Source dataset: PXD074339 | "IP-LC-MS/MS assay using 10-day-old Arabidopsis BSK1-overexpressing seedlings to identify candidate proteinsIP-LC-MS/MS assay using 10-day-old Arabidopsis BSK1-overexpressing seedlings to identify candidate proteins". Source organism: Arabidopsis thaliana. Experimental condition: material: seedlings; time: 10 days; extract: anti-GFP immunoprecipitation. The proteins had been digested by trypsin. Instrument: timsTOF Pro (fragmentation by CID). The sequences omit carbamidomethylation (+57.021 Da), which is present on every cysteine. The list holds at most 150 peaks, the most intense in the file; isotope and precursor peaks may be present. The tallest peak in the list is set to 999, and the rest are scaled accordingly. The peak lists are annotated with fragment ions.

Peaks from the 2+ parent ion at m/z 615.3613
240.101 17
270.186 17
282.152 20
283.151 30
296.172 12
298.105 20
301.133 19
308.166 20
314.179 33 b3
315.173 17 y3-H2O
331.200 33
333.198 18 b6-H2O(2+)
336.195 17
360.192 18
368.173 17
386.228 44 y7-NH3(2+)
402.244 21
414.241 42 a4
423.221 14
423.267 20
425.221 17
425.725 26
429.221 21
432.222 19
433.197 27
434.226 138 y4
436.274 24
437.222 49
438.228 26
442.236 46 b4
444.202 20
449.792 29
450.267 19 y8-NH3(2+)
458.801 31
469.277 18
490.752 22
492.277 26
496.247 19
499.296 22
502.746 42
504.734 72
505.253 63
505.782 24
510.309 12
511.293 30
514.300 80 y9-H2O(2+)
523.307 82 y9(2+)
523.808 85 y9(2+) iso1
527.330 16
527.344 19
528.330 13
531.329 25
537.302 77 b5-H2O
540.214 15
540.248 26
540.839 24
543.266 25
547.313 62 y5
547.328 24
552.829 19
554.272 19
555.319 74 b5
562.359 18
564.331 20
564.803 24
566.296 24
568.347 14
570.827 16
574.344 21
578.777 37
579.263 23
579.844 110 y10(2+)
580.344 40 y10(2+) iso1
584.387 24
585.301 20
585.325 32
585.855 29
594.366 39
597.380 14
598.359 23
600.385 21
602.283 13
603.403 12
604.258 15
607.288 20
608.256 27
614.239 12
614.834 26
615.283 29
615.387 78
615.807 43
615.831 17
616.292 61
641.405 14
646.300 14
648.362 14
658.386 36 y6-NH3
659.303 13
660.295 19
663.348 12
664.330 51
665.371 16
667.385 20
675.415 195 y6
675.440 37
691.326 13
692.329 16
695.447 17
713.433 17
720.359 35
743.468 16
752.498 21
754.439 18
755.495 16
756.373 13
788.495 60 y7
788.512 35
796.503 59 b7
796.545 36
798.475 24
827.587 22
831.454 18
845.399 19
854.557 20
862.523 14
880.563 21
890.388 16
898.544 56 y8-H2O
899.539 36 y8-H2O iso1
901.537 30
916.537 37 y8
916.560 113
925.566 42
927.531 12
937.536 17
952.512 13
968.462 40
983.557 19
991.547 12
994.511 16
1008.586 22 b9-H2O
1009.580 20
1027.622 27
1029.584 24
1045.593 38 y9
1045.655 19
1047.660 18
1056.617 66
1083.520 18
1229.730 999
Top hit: ALEQLKLTEGK [0.99]
Chemical formula: C54H96N14O18 | Mass error: +4.3 ppm | From protein: 26S proteasome non-ATPase regulatory subunit 6 homolog (RPN7, Q93Y35) | Protein positions: 118-128 | Neutral mass: 1228.708 Da